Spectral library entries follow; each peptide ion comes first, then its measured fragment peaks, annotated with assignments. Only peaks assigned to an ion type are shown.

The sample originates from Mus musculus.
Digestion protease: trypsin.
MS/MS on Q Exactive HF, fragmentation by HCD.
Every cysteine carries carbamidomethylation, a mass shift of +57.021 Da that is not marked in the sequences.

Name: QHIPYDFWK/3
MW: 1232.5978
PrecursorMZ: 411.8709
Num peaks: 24
120.080 999 immonium F
129.102 113 y(1)-18
130.086 114 y(1)-17
136.075 472 immonium Y
147.112 169 y(1)
159.091 347 immonium W
235.106 42 internal DF-28
248.113 94 b(2)-18
249.097 300 b(2)-17
251.149 18 internal HI
263.101 16 internal DF
266.123 116 b(2)
306.159 45 internal FW-28
316.167 35 y(2)-17
333.190 144 y(2)
334.151 23 internal FW
361.196 60 b(3)-18
362.180 101 b(3)-17
376.147 36 internal PYD
379.207 203 b(3)
459.235 17 b(4)-17
480.258 60 y(3)
595.282 85 y(4)
758.347 20 y(5)
P(correct): 99%

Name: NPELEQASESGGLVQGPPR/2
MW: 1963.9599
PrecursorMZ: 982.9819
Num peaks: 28
175.118 516 y(1)
195.075 342 b(2)-17
200.100 57 internal QA
212.102 939 b(2)
227.102 271 internal PE
323.134 53 b(3)-18
324.117 337 b(3)-17
341.145 766 b(3)
369.222 196 y(3)
426.244 427 y(4)
437.203 209 b(4)-17
454.227 394 b(4)
554.302 356 y(5)
566.244 103 b(5)-17
583.266 223 b(5)
653.370 104 y(6)
711.335 120 b(6)
782.373 91 b(7)
823.481 98 y(8)
880.493 324 y(9)
967.522 546 y(10)
1096.571 333 y(11)
1183.609 999 y(12)
1254.636 723 y(13)
1365.666 106 y(14)-17
1382.691 548 y(14)
1511.741 487 y(15)
1624.815 106 y(16)
P(correct): 99%

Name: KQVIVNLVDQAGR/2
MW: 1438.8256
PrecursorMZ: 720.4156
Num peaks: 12
158.091 120 y(1)-17
175.118 759 y(1)
239.148 175 b(2)-18
240.132 439 b(2)-17
257.160 169 b(2)
356.225 500 b(3)
431.233 203 y(4)
645.326 142 y(6)
872.451 725 y(8)
1084.595 859 y(10)
1183.672 999 y(11)
1311.729 171 y(12)
P(correct): 99%

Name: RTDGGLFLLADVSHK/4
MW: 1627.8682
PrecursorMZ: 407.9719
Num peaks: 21
120.081 999 immonium F
129.102 87 y(1)-18
130.086 56 y(1)-17
147.112 112 y(1)
266.159 52 y(2)-18
284.171 94 y(2)
300.155 35 internal LAD
371.199 95 y(3)
373.180 110 b(3)
430.201 107 b(4)
459.229 124 a(5)
469.214 32 b(5)-18
470.272 68 y(4)
487.224 482 b(5)
572.312 209 a(6)
580.306 45 b(11)^2+
585.296 106 y(5)
600.308 196 b(6)
656.331 230 y(6)
747.378 39 b(7)
769.415 160 y(7)
P(correct): 99%